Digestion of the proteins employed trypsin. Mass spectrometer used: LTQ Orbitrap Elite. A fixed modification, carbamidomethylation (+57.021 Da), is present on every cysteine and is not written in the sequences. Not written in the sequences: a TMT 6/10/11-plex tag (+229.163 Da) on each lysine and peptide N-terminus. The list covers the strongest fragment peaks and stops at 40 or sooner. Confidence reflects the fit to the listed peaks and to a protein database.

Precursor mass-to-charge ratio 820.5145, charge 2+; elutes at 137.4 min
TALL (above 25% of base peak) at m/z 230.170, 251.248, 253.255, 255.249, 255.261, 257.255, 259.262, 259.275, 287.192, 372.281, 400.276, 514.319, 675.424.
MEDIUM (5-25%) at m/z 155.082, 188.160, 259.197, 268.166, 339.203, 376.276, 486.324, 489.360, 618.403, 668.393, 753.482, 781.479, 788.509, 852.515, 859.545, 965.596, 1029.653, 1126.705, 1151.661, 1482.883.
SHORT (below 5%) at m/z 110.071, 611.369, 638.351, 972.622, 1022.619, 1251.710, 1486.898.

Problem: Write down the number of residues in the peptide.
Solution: 12 residues in total.

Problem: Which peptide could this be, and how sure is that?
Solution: GLNPGLAIGEIK
Confidence: high

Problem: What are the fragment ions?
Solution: 230.170 [cleaved tag], 259.197 [a1], 268.166 [PGL internal], 287.192 [b1], 339.203 [PGLA internal], 372.281 [a2], 376.276 [y1], 400.276 [b2], 486.324 [a3], 489.360 [y2], 514.319 [b3], 611.369 [b4], 618.403 [y3], 668.393 [b5], 675.424 [y4], 753.482 [a6], 781.479 [b6], 788.509 [y5], 852.515 [b7], 859.545 [y6], 965.596 [b8], 972.622 [y7], 1022.619 [b9], 1029.653 [y8], 1126.705 [y9], 1151.661 [b10]

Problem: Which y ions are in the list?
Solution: y1, y2, y3, y4, y5, y6, y7, y8 and y9.

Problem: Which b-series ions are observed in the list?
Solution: b1, b2, b3, b4, b5, b6, b7, b8, b9 and b10.

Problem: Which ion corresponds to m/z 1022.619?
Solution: That peak, m/z 1022.619, is b9: the first 9 residues (GLNPGLAIG), charge 1+.

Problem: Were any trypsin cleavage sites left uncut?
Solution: None were missed.